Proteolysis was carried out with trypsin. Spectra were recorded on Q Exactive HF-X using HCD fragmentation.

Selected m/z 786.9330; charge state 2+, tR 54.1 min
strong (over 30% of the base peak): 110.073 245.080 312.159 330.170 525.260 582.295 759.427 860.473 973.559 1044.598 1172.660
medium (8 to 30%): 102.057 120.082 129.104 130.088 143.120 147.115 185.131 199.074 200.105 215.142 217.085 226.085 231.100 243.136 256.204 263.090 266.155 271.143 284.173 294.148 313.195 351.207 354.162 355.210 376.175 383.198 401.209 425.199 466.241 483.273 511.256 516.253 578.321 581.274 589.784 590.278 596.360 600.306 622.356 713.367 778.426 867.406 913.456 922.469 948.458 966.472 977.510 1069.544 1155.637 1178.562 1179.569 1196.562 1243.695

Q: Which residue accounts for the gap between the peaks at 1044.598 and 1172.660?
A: The separation is 128.062, consistent with glutamine (Q) at residue mass 128.059.

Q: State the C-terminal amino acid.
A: K = lysine.

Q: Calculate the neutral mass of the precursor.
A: The value is 1571.851 Da, the product of (m/z − 1.00728) and 2.

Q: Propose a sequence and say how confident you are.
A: {"ESLAQAITYLQAHK": "99%"}

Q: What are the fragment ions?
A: 102.057 (a1); 110.073 (Imm-H); 129.104 (y1-H2O); 130.088 (y1-NH3); 147.115 (y1); 185.131 (internal LA); 199.074 (b2-H2O); 200.105 (internal AQ); 215.142 (internal IT); 217.085 (b2); 271.143 (internal AQA); 284.173 (y2); 312.159 (b3-H2O); 330.170 (b3); 355.210 (y3); 383.198 (b4-H2O); 401.209 (b4); 483.273 (y4); 511.256 (b5-H2O); 578.321 (y10-NH3^2+); 582.295 (b6-H2O); 596.360 (y5); 600.306 (b6); 622.356 (y11^2+); 759.427 (y6); 778.426 (parent-NH3^2+); 860.473 (y7); 973.559 (y8); 977.510 (b9); 1044.598 (y9); 1155.637 (y10-NH3); 1172.660 (y10); 1243.695 (y11)

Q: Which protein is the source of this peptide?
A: Alanine racemase (alr, A0AB35FZJ6, Leuconostoc gelidum), residues 143 to 156 (shared; other genes: 1).